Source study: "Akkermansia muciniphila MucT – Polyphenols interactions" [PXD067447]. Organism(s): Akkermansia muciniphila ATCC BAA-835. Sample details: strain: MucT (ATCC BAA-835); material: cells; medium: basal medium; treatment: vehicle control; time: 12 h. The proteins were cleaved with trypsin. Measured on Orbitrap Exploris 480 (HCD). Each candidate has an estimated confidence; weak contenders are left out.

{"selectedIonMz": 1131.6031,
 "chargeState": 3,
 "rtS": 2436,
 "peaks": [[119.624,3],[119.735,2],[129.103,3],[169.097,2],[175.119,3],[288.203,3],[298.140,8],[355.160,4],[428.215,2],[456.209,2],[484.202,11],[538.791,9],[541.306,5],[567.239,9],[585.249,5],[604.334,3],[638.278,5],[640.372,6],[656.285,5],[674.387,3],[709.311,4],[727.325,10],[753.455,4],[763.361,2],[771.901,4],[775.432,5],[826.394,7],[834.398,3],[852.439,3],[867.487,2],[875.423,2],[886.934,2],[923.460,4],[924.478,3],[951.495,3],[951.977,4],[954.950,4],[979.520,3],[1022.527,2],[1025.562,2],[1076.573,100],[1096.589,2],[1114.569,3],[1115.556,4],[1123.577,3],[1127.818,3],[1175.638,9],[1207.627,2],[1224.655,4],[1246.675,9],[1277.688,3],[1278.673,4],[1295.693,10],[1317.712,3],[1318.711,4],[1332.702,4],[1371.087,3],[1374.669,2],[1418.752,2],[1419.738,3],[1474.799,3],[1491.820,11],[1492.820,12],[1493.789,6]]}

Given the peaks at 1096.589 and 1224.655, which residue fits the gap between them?
Difference 128.066, in line with glutamine (Q) (residue mass 128.059).

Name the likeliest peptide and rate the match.
1. VGDGVLVLNGTAQAPVPAEGETAAVPGFTGTVELR: 90%

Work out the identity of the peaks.
y10 1076.573; b16 isotope 1492.820; internal PAEGE 484.202; b16 1491.820; b14 1295.693; y11 1175.638; y12 1246.675; y10(2+) 538.791; internal PAE 298.140; b7 640.372; internal PAEGET 585.249; y7 775.432; b6 541.306; b14-NH3 1278.673; y13 isotope 1318.711; internal PAEG 355.160; b8 753.455; b13 1224.655; y13 1317.712; y2 288.203; y9 979.520; y19(2+) 951.495; b16-NH3 1474.799; y1 175.119; a2 129.103; y6 674.387; b14-H2O 1277.688; internal AP 169.097; y14 1418.752; b9 867.487; b13-NH3 1207.627; b11 1025.562; b12 1096.589; b5 428.215

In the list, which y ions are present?
y1, y2, y6, y7, y9, y10, y11, y12, y13, y14 and y19.